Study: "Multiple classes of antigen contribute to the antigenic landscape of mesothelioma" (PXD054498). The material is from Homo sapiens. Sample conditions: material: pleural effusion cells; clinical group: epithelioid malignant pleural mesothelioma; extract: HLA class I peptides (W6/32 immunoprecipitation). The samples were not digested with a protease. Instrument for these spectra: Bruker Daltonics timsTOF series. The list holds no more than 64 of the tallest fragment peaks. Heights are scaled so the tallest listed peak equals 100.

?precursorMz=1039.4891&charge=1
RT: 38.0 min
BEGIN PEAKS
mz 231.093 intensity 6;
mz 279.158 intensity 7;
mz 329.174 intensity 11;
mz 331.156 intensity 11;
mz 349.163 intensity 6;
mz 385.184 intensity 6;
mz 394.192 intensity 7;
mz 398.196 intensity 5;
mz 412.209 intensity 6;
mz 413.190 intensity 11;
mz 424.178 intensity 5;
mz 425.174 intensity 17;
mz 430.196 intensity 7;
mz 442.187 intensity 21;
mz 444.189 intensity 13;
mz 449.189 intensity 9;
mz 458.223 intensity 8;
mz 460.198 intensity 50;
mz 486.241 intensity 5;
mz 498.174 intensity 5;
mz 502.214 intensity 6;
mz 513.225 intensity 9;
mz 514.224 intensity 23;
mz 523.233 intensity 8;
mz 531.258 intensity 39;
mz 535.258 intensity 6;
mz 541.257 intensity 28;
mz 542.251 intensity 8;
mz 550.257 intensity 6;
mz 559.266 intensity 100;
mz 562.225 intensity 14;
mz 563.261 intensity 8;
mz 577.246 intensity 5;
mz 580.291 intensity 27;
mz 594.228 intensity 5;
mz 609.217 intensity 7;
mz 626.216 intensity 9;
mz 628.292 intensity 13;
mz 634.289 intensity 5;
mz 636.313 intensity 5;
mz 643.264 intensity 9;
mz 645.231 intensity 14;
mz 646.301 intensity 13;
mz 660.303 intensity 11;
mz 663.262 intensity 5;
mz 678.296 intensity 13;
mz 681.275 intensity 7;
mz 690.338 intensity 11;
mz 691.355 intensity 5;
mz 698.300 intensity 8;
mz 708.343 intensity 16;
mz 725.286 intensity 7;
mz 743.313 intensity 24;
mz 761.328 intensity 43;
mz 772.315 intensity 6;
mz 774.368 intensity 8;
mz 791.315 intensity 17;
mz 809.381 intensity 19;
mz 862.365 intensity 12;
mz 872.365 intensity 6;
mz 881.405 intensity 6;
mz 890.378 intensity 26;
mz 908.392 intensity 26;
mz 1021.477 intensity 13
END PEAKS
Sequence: TETQVSDFL
Posterior probability: 99%
Not ruled out: n/a
Modifications: none | Elemental formula: C45H70N10O18 | Error: -4.9 ppm | Backbone bonds with an ion: 7 of 8 | Neutral mass: 1038.482 Da | Order not shown by the fragments: T1-E2
Interpreted peaks:
231.093 b2
279.158 y2
329.174 internal TQV
394.192 y3
442.187 b4-H2O
458.223 internal ETQV
460.198 b4
541.257 b5-H2O
542.251 b5-NH3
559.266 b5
580.291 y5
628.292 b6-H2O
646.301 b6
690.338 y6-H2O
708.343 y6
743.313 b7-H2O
761.328 b7
809.381 y7
890.378 b8-H2O
908.392 b8
1021.477 precursor-H2O